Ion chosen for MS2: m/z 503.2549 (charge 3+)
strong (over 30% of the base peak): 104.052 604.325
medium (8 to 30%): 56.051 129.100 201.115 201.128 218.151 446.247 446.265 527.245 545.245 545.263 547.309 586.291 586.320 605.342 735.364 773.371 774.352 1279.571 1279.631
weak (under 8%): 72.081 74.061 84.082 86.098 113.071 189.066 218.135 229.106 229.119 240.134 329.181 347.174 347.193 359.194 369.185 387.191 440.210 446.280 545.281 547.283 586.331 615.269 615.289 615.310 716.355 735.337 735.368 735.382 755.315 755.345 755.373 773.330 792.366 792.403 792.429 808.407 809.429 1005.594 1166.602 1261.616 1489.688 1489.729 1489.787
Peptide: DIKEETGMGTVEAK [very high]
Modified residues: none
Chemical formula: C62H106N16O25S
Theoretical neutral mass: 1506.7236 Da
Precursor mass error: +12.8 ppm
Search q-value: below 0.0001
Source protein: LSU ribosomal protein L29P (Lreu_1735, A5VMA0)
Protein positions: 86-99
Neutral mass: 1506.743 Da
Fragment annotation: 604.325 y6, 104.052 Imm-M, 773.371 b7, 218.151 y2, 201.128 a2, 1279.631 y12, 129.100 y1-18, 586.320 y6-18, 446.265 y4, 547.309 y5, 755.345 b7-18, 74.061 y1^2+, 229.119 b2, 347.193 y3, 86.098 Imm-L/I, 329.181 y3-18, 84.082 Imm-K-17, 387.191 b7^2+, 1261.616 y12-18, 792.403 y8, 72.081 Imm-V, 615.289 b5, 735.368 y7, 716.355 b6, 359.194 y7-18^2+, 189.066 int. GM

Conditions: Cells removed by repeated centrifugation and 0.45 µm filtration; vesicles pelleted by ultracentrifugation. Pellets lysed by pressure in n-propanol/ammonium bicarbonate; pressure-cycling trypsin digestion; C18 nano-LC 180 min gradient, TripleTOF 5600 data-dependent MS/MS. Experimental condition: organism: Lactobacillus reuteri; strain: ATCC 23272; material: cell pellet; time: 60 h growth; medium: MRS broth, anaerobic. The peptides come from proteins digested with trypsin. MS/MS acquired on TripleTOF 5600.